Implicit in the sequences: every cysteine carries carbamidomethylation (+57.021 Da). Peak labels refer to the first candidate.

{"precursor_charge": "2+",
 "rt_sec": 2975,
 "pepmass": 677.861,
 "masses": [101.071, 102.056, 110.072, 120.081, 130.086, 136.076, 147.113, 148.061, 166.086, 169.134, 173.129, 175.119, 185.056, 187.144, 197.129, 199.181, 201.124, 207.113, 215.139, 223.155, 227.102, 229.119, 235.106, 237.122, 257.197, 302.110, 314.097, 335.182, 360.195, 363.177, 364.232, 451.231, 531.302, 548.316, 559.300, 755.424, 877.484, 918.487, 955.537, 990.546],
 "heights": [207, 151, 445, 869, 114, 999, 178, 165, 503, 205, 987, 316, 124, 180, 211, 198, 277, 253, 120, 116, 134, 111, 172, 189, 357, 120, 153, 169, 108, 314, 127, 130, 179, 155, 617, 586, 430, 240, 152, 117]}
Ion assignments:
166.086  y_1 +F
237.122  y_2 +A
201.124  b_2 +TV
955.537  b_10
173.129  a_2
363.177  int(PGAH)
559.300  int(PGAHPV)
110.072  imm(H)
120.081  imm(F)
136.076  imm(Y)
Candidate sequences: {"TVPGAHPVPVYAF": 0.50}
Observed mass: 1353.707 Da

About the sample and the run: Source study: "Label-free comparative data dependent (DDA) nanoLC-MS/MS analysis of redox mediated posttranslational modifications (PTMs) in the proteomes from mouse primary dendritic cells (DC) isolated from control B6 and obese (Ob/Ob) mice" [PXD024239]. Material from Mus musculus was analysed. Digestion was done with trypsin. What were the spectra measured on? Q Exactive HF.